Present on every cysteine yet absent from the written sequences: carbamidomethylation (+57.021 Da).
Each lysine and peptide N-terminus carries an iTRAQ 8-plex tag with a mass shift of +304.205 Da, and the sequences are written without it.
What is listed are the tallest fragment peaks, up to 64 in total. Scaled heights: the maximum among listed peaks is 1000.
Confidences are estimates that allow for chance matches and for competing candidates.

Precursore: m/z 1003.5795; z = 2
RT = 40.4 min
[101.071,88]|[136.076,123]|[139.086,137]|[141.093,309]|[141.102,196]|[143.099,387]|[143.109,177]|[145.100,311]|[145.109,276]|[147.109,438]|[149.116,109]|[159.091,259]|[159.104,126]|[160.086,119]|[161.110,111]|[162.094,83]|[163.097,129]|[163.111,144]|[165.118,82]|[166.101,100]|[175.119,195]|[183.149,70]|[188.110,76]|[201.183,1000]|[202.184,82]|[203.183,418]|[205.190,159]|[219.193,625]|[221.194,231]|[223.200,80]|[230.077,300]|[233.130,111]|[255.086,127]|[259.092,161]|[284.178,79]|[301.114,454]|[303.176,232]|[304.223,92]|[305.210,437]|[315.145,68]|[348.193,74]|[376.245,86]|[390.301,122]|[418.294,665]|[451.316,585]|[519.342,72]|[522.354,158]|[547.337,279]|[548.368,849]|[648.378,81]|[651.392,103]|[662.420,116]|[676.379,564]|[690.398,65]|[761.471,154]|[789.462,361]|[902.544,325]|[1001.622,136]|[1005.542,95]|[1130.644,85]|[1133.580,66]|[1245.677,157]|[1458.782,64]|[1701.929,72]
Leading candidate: IEEILVEDVNPK, 99%
Modified residues: only the fixed ones | Molecular formula: C76[13C]14H152N20[15N]2O28 | Calculated monoisotopic mass: 2005.1557 Da | Explained intensity: 37% | Cleavages seen: 11 of 11 | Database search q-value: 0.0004 | Source protein: tRNA-2-methylthio-N(6)-dimethylallyladenosine synthase (miaB, B0JVM6) | Measured neutral mass: 2005.144 Da
Ion assignments:
451.316  y1
548.368  y2
662.420  y3
761.471  y4
1005.542  y6
418.294  b1
547.337  b2
676.379  b3
789.462  b4
902.544  b5
1001.622  b6
1130.644  b7
1245.677  b8
1458.782  b10
390.301  a1
519.342  a2
648.378  a3
305.210  cleaved tag

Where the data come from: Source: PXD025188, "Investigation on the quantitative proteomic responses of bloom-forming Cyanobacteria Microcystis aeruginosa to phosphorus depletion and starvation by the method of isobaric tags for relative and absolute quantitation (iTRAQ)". The material is from Microcystis aeruginosa. The sample: strain: FACHB-905; material: cells; medium: BG-11 with varied phosphorus; time: 7 days; mixed conditions: phosphorus 5.4 mg/L (2 replicates), 0.054 mg/L (3 replicates), 0 mg/L (3 replicates); fraction: SCX fraction 5. Protease: trypsin. Acquisition details: instrument Q Exactive HF, fragmentation HCD.